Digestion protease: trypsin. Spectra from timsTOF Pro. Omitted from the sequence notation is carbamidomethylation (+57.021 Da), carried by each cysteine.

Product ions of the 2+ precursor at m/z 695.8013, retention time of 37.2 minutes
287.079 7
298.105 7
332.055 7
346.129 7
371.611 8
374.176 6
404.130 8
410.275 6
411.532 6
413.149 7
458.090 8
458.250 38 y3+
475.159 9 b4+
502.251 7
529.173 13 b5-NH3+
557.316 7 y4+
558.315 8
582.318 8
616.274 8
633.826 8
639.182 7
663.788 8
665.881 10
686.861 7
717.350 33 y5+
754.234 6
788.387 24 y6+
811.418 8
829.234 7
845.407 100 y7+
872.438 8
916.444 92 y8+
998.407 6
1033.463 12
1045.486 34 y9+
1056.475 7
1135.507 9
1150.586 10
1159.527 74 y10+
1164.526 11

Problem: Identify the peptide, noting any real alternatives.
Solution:
* ACNEAGACVPWR	secure, 99%

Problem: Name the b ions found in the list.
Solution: b4.

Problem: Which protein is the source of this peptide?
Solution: Uncharacterized protein (A0A673XWX6, Salmo trutta), residues 1008 to 1019.

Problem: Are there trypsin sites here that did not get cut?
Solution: The peptide contains none.